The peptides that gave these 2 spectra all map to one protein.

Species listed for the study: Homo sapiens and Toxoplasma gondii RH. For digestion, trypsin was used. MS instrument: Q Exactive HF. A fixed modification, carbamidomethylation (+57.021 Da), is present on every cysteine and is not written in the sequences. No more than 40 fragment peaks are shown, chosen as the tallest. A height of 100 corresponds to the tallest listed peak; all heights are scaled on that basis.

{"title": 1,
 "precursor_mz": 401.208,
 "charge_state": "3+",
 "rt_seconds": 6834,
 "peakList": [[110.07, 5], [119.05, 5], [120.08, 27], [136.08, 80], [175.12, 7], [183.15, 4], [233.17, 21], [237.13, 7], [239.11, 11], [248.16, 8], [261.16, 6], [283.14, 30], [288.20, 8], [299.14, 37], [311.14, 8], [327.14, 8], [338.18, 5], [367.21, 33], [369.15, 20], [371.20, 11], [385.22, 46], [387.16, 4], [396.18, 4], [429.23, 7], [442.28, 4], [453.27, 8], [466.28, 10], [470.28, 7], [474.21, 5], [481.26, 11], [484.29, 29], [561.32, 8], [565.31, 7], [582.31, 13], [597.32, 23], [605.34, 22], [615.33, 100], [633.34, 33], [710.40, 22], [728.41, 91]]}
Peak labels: 110.07 immonium H, 120.08 immonium F, 136.08 immonium Y, 233.17 internal-FL-CO, 237.13 internal-VH, 239.11 internal-HT, 248.16 y(2), 261.16 internal-FL, 283.14 internal-YF-CO, 299.14 a(2), 311.14 internal-YF, 327.14 b(2), 338.18 internal-VHT, 367.21 y(3)-H2O, 385.22 y(3), 466.28 y(4)-H2O, 474.21 b(3), 481.26 internal-LMVH, 484.29 y(4), 597.32 y(5)-H2O, 615.33 y(5), 710.40 y(6)-H2O, 728.41 y(6)
Match: YYFLMVHTK
Match probability: 0.99

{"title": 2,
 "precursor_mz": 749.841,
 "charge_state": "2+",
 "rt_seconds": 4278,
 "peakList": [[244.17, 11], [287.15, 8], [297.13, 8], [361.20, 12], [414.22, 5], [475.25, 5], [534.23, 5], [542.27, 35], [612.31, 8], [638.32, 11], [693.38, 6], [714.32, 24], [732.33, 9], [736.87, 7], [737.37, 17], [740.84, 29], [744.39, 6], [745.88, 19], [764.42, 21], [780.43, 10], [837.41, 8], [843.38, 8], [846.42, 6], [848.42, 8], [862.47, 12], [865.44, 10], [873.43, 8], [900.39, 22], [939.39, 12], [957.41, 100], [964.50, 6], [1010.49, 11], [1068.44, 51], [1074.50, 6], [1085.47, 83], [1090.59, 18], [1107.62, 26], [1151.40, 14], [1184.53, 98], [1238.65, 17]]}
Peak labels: 287.15 a(2), 297.13 b(2)-H2O, 414.22 b(3), 534.23 y(10)-H2O++, 542.27 b(4), 714.32 y(6), 740.84 parent-H2O++, 900.39 y(8), 939.39 b(9)-H2O, 957.41 b(9), 1068.44 y(10)-NH3, 1085.47 y(10), 1184.53 y(11)
Match: QWVQGGEGDGFYR
Match probability: 0.99

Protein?
Eukaryotic translation initiation factor 3 subunit E (BN1205_020770, B6KDN0, Toxoplasma gondii).

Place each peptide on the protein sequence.
YYFLMVHTK (310-318), QWVQGGEGDGFYR (545-557).

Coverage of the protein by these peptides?
22 of 601 residues covered (4%).